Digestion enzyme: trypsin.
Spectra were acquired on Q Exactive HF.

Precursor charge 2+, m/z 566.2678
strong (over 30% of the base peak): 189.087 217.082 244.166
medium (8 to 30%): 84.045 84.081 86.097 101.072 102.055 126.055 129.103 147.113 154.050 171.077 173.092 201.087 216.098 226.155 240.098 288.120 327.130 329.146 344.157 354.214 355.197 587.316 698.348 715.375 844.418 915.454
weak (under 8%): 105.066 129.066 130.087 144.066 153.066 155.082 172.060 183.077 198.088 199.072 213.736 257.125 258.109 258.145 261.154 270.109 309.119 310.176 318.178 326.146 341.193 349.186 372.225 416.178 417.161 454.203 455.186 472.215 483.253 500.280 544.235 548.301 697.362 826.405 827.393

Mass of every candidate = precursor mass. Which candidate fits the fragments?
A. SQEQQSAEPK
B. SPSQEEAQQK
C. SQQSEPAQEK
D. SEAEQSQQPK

D (SEAEQSQQPK). Matched b and y ions: 3 for A, 1 for B, 3 for C and 11 for D.

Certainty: very strong, 99%
Annotation:
147.113  y1 +K
244.166  y2 +P
372.225  y3 +Q
500.280  y4 +Q
587.316  y5 +S
715.375  y6 +Q
844.418  y7 +E
915.454  y8 +A
217.082  b2 +SE
288.120  b3 +A
417.161  b4 +E
129.103  y1-H2O
130.087  y1-NH3
226.155  y2-H2O
354.214  y3-H2O
355.197  y3-NH3
483.253  y4-NH3
697.362  y6-H2O
698.348  y6-NH3
349.186  y6-H2O²⁺
826.405  y7-H2O
827.393  y7-NH3
199.072  b2-H2O
270.109  b3-H2O
189.087  a2
173.092  EA-CO internal
183.077  EA-H2O internal
198.088  QS-H2O internal
201.087  EA internal
216.098  QS internal
240.098  EQ-H2O internal
257.125  QQ internal
258.109  EQ internal
326.146  QSQ-H2O internal
329.146  AEQ internal
344.157  QSQ internal
416.178  AEQS internal
472.215  QSQQ internal
84.045  E-H2O immonium
84.081  K-NH3 immonium
101.072  Q immonium
102.055  E immonium